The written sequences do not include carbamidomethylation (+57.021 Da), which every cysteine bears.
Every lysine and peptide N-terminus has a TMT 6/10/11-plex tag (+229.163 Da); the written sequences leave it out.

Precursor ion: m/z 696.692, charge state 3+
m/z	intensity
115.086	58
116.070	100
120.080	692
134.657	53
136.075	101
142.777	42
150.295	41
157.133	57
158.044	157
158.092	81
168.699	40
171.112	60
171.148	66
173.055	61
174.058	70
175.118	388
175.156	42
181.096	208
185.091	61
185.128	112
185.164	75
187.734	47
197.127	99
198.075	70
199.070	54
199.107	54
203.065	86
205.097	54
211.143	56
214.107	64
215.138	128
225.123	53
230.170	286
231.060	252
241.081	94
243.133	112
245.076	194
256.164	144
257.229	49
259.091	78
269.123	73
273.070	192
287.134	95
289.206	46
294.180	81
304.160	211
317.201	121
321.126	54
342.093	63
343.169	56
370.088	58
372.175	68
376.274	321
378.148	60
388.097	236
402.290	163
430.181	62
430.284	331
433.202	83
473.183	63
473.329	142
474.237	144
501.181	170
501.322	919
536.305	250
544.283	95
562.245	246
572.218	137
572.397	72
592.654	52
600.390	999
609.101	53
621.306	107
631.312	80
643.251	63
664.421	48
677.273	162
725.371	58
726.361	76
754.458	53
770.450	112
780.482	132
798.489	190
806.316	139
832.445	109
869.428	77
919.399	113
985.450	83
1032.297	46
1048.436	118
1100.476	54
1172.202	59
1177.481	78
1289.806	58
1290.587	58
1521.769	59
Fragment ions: y1 at 175.118, y2 at 304.160, y3 at 433.202, y4 at 562.245, y5 at 677.273, y6 at 806.316, y7 at 919.399, y8 at 1048.436, y9 at 1177.481, b1 at 317.201, b2 at 430.284, b3 at 501.322, b4 at 600.390, b6 at 798.489, y1-NH3 at 158.092, y2-NH3 at 287.134, b6-H2O at 780.482, a1 at 289.206, a2 at 402.290, a3 at 473.329, a4 at 572.397, IEE internal at 372.175, cleaved tag at 230.170
Suggested sequence: SLAVPTIEELEDEEER
How sure: 0.99
Monoisotopic mass: 2087.0473 Da; Explained intensity: 42%; Bonds covered: 14 of 15; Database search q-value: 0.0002; Protein: U3 small nucleolar RNA-associated protein 14 homolog A (UTP14A, Q9BVJ6); Protein's organism: Homo sapiens; Order taken from the database: P5-T6

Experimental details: The biological source of the sample is Homo sapiens. Experimental condition: strain: KKU-213; material: biliary tract cancer cells; extract: whole proteome. The sample was digested using trypsin. Data were collected on Q Exactive.